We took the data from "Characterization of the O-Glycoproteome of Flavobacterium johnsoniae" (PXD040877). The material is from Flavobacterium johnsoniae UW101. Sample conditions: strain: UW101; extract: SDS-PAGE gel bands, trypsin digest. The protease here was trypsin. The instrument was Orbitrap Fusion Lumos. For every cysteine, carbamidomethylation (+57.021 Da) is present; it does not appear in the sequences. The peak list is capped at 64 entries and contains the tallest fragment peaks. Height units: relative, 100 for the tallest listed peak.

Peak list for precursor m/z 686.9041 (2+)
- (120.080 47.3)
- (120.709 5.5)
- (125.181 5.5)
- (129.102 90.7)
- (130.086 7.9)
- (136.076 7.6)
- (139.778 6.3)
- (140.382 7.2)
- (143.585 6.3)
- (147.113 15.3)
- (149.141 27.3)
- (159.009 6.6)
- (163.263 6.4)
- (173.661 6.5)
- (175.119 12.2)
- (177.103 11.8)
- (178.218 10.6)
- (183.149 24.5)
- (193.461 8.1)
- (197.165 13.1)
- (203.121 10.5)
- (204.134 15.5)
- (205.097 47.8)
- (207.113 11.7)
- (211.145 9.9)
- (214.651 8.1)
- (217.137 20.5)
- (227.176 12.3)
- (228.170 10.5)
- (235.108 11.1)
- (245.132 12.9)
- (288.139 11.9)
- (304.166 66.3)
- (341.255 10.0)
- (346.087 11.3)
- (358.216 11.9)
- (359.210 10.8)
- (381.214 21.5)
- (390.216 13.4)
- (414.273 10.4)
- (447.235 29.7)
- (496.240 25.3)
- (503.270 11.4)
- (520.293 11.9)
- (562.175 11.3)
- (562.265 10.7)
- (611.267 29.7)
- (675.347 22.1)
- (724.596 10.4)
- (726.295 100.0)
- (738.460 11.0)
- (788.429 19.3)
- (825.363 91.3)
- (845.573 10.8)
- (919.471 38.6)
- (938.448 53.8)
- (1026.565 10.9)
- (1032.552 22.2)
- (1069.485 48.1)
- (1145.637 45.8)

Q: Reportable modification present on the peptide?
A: Negative.

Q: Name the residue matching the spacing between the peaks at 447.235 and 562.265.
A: The separation is 115.030, consistent with aspartate (D) at residue mass 115.027.

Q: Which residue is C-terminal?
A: That is lysine (K).

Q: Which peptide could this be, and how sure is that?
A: KVILMILDGWGK [0.99]

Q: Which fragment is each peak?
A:
y1-H2O 129.102
y1-NH3 130.086
y1 147.113
y2 204.134
b2-NH3 211.145
b2 228.170
b3 341.255
internal-ILM 358.216
y3 390.216
y4 447.235
y5 562.265
y6 675.347
y7 788.429
y8 919.471
y9 1032.552
y10 1145.637

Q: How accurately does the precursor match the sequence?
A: The calculated m/z equals 686.9047; accordingly, the error equals -0.9 ppm.

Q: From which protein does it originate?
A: 2,3-bisphosphoglycerate-independent phosphoglycerate mutase (gpmI, A5FJ26), residues 4 to 15.

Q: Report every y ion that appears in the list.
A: y1, y2, y3, y4, y5, y6, y7, y8, y9 and y10.